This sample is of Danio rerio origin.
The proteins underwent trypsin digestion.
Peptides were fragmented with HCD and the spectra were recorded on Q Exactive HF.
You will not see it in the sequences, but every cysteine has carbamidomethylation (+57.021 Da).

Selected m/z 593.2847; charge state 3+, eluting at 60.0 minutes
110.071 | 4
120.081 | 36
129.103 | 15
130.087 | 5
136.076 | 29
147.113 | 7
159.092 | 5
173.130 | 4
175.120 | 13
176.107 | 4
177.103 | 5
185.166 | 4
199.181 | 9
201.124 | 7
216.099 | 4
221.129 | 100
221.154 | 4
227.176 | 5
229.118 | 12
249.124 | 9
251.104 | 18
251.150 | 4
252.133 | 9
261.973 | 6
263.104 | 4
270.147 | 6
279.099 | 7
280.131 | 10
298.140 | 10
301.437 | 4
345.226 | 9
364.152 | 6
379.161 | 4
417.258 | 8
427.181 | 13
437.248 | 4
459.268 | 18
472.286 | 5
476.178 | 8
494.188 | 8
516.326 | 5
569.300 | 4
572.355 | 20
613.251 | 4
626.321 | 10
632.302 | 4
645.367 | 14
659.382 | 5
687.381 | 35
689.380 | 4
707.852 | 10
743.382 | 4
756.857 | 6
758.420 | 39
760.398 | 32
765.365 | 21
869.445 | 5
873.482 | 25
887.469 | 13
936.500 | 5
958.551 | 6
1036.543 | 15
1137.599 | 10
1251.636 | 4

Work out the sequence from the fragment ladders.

The precursor has m/z 593.2847 and charge 3+, which gives a neutral mass of 1776.832 Da.

y ladder, starting at 19.018 for water plus a proton, read from the C-terminus:
y1 147.113: +128.095 = K
y3 417.258: +270.145 = possibly N + R
y4 516.326: +99.068 = V
y5 645.367: +129.041 = E
y6 760.398: +115.031 = D
y7 873.482: +113.084 = L/I
y8 1036.543: +163.061 = Y
y9 1137.599: +101.056 = T
y10 1251.636: +114.037 = N
Last y -> MH+ (whole peptide): 526.20 = a gap, not read here

b ladder, read from the N-terminal end, beginning with a proton (1.007):
b2 249.124: +248.117 = possibly F + T
b3 364.152: +115.028 = D

From b 364.152, y 1251.636 and the neutral mass: 163.06 = Y

Reading, N- to C-terminus: [gap 248.117]DYNTYLDEV[gap 270.145]K (unresolved stretches are given as masses). I and L are not distinguished.

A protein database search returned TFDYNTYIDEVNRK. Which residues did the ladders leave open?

248.117: TF, 248.116 by calculation
270.145: NR, 270.144 by calculation
Total: 1776.832 Da calculated, 1776.832 Da from the precursor.

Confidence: 99%
Ion assignments:
* 120.081 = Imm-F
* 129.103 = y1-H2O
* 130.087 = y1-NH3
* 136.076 = Imm-Y
* 147.113 = y1
* 201.124 = internal ID-CO
* 216.099 = internal NT
* 221.129 = a2
* 229.118 = internal ID
* 249.124 = b2
* 251.104 = internal DY-CO
* 263.104 = internal FD
* 279.099 = internal DY
* 364.152 = b3
* 379.161 = internal YNT
* 417.258 = y3
* 437.248 = y7++
* 494.188 = internal DYNT
* 516.326 = y4
* 569.300 = y9++
* 626.321 = y10++
* 645.367 = y5
* 707.852 = y11++
* 756.857 = y12-NH3++
* 760.398 = y6
* 765.365 = y12++
* 873.482 = y7
* 1036.543 = y8
* 1137.599 = y9
* 1251.636 = y10